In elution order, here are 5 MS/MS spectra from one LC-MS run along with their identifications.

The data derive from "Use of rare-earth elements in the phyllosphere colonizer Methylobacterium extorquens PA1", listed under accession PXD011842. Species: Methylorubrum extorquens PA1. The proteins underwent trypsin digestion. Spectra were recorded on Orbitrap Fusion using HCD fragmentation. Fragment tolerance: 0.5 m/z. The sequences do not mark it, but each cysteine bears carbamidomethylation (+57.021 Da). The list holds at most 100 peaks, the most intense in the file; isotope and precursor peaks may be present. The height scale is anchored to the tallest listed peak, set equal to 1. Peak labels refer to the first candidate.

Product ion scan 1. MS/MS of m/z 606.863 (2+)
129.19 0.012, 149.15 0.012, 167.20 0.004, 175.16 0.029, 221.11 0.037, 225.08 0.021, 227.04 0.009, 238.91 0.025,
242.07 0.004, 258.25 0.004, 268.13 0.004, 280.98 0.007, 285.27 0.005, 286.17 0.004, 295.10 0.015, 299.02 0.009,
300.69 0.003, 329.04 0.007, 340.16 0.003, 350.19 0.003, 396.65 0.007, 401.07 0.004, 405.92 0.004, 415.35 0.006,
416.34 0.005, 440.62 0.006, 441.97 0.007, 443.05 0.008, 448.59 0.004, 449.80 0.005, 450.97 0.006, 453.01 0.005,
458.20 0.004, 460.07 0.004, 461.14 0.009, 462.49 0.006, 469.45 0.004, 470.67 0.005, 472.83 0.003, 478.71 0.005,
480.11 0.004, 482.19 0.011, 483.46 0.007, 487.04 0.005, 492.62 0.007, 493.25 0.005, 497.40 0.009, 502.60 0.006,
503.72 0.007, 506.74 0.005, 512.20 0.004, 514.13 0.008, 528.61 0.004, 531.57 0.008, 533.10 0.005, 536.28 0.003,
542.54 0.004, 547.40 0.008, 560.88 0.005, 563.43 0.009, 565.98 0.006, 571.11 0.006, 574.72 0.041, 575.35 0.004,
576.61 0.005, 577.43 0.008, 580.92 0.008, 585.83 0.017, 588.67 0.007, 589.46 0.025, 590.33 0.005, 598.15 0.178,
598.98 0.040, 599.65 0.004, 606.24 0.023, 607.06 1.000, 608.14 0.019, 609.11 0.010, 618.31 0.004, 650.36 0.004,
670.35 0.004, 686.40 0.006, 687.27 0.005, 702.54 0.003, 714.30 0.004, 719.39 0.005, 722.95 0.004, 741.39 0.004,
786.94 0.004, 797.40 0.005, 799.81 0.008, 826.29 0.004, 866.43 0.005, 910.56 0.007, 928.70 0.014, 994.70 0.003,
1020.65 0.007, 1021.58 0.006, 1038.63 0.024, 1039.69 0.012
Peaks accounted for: 175.16 (y1) | 268.13 (b2-NH3) | 598.15 (parent-H2O^2) | 686.40 (y6) | 797.40 (b7) | 928.70 (y8) | 1020.65 (b9-H2O) | 1038.63 (b9) | 1039.69 (b9 isotope)
Interpretation: QRELAQAIKR
Certainty: almost certain
Calculated monoisotopic mass: 1211.7099 Da | Residues whose order the peaks leave open: Q1-R2, E3-L4, A5-A7, I8-K9

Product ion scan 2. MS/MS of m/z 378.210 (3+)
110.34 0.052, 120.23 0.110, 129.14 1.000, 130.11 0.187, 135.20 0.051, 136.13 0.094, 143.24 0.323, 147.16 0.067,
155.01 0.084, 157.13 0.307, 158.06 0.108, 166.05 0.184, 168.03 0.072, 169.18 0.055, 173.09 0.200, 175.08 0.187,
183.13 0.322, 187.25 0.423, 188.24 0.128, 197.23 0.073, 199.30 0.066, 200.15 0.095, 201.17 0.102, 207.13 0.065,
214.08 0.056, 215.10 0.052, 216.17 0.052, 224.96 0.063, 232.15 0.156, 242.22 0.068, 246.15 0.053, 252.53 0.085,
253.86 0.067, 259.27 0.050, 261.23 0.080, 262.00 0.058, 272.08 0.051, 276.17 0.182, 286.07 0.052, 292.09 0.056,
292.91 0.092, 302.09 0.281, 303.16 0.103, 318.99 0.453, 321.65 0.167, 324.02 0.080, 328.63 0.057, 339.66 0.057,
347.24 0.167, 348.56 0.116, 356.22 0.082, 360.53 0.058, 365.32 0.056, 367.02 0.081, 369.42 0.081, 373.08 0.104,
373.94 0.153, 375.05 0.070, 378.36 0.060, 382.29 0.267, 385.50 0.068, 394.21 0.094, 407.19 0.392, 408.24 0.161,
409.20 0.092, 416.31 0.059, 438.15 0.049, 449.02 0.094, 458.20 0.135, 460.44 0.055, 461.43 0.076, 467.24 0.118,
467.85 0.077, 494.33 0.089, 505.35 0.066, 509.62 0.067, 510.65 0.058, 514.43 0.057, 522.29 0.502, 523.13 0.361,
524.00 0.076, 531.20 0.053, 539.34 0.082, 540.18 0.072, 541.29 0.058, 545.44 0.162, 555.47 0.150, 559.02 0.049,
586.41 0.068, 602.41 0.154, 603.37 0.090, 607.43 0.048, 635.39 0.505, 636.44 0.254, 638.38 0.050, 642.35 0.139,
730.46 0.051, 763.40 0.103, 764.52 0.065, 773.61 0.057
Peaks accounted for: 129.14 (b3^2) | 157.13 (y1-H2O) | 175.08 (y1) | 200.15 (b2) | 276.17 (y2) | 382.29 (y6^2) | 407.19 (y3) | 467.24 (y8^2) | 522.29 (y4) | 635.39 (y5) | 636.44 (y5 isotope) | 763.40 (y6) | 764.52 (y6 isotope)
Interpretation: AQGLKLDMTR
Certainty: almost certain
Calculated monoisotopic mass: 1131.6070 Da | Residues whose order the peaks leave open: A1-Q2

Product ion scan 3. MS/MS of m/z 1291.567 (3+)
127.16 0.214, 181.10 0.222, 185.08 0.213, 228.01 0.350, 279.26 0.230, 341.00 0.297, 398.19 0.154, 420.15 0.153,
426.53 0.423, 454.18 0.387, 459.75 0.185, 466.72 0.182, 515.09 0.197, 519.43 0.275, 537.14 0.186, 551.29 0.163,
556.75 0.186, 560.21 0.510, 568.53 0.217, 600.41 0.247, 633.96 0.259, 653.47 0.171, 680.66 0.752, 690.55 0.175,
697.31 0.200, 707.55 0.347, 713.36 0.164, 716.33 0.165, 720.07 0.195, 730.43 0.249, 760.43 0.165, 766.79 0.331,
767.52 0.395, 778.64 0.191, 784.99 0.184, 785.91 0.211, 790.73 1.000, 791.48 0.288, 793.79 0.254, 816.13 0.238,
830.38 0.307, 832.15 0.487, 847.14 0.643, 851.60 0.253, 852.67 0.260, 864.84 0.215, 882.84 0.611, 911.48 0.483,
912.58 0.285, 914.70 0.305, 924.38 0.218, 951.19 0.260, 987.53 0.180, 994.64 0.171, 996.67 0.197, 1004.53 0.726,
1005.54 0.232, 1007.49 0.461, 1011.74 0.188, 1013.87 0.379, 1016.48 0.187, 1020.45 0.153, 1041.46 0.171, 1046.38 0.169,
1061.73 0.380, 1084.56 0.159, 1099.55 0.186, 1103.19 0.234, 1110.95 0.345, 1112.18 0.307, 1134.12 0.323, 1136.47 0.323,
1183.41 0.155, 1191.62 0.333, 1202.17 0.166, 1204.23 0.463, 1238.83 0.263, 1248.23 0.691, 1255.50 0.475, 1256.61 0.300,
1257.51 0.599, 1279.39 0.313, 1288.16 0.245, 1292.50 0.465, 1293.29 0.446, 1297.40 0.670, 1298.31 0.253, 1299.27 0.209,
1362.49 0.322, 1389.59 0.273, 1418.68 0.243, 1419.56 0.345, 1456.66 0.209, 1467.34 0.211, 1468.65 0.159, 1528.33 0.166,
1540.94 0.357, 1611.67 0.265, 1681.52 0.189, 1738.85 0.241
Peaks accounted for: 454.18 (b5-NH3) | 551.29 (y4) | 568.53 (y9^2) | 697.31 (y11^2) | 832.15 (y21^3) | 847.14 (y14^2) | 1020.45 (b9-NH3) | 1046.38 (b18-H2O^2) | 1061.73 (y18^2) | 1110.95 (y19^2) | 1204.23 (y20^2) | 1297.40 (y22^2) | 1418.68 (y24^2) | 1467.34 (y25-H2O^2)
Interpretation: GNNNAYCQDNEVSWVDWGAIGEEERDLAEFTQR
Certainty: highly likely
Calculated monoisotopic mass: 3871.6769 Da | Residues whose order the peaks leave open: G1-D9, N10-E11, D16-A19, I20-E22, R25-E29, F30-R33

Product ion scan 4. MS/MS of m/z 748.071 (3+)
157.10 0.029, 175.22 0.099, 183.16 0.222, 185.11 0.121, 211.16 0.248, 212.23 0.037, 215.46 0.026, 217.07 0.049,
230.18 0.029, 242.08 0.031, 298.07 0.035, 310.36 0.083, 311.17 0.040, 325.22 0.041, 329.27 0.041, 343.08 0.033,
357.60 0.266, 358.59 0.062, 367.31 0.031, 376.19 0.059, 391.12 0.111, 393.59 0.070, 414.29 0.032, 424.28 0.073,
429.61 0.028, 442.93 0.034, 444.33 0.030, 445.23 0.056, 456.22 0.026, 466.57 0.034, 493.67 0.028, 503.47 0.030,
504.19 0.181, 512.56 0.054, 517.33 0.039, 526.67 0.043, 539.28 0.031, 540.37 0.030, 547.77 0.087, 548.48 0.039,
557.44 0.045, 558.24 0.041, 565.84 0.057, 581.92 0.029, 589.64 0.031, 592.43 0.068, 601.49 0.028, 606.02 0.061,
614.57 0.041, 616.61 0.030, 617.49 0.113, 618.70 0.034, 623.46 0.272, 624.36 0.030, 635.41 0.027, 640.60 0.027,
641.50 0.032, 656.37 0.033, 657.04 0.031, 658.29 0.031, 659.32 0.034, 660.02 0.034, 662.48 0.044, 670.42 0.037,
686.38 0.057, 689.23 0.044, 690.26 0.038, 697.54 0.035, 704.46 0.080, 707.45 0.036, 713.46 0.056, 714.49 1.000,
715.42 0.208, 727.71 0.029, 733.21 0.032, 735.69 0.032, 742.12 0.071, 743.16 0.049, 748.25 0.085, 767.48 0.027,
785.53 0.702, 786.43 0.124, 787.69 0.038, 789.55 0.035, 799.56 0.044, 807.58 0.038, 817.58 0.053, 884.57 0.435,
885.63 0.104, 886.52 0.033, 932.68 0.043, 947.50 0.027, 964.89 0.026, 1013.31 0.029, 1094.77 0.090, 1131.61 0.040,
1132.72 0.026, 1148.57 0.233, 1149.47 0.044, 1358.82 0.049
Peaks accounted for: 175.22 (y1) | 185.11 (b2) | 325.22 (b4-H2O) | 391.12 (y3) | 424.28 (b5-H2O) | 504.19 (y4) | 517.33 (b10^2) | 547.77 (y10^2) | 557.44 (b6) | 617.49 (y5) | 623.46 (b12^2) | 686.38 (b7-H2O) | 704.46 (b7) | 713.46 (y13^2) | 714.49 (y6) | 715.42 (y6 isotope) | 767.48 (y7-H2O) | 785.53 (y7) | 786.43 (y7 isotope) | 817.58 (b8) | 884.57 (y8) | 885.63 (y8 isotope) | 932.68 (b9) | 1094.77 (y10) | 1148.57 (b11) | 1149.47 (b11 isotope) | 1358.82 (b13)
Interpretation: IAGTVDFLDTDPLVAPLLSER
Certainty: almost certain
Calculated monoisotopic mass: 2241.1893 Da | Residues whose order the peaks leave open: I1-A2, G3-D6, S19-E20

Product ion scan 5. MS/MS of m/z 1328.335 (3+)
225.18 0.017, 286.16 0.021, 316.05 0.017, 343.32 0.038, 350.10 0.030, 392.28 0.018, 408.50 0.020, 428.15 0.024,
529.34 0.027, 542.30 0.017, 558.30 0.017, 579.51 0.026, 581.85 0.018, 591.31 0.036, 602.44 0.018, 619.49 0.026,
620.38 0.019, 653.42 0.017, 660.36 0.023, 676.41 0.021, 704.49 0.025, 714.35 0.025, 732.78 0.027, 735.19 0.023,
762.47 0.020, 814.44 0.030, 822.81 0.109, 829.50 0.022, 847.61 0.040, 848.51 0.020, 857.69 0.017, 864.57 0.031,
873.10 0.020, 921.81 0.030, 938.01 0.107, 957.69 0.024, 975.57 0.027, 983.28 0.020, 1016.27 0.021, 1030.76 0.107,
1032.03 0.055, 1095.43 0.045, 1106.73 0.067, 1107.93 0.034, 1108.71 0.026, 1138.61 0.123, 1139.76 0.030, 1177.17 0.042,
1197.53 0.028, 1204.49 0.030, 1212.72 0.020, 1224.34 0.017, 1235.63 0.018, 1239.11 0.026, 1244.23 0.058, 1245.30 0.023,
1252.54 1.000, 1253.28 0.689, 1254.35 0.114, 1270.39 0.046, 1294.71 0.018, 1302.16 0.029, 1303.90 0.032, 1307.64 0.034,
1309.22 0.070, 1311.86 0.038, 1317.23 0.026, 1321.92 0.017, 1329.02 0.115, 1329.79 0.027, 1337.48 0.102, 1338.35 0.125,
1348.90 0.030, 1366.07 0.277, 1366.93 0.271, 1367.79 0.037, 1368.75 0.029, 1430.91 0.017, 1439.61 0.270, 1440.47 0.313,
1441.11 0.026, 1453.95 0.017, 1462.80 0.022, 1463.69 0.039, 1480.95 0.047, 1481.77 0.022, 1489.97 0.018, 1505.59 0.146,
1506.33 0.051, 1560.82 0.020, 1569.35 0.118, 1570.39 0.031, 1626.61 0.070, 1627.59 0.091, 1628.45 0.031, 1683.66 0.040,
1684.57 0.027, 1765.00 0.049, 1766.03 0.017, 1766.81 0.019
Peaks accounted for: 619.49 (b6) | 822.81 (y16^2) | 847.61 (b8) | 848.51 (b8 isotope) | 938.01 (y18^2) | 957.69 (b9-H2O) | 975.57 (b9) | 1030.76 (y20^2 or y10-H2O) | 1106.73 (b10) | 1107.93 (b10 isotope) | 1252.54 (y24^2) | 1337.48 (y26^2) | 1366.07 (y27^2) | 1439.61 (y28^2) | 1462.80 (b14-H2O) | 1480.95 (b14) | 1481.77 (b14 isotope) | 1626.61 (y31^2)
Interpretation: IGVGEYLDQMFGGIPMSQGEMVRPTALGFTAAELAGLR
Certainty: highly likely
Calculated monoisotopic mass: 3981.9791 Da | Residues whose order the peaks leave open: I1-Y6, G13-I14, P15-E20, M21-V22, R23-R38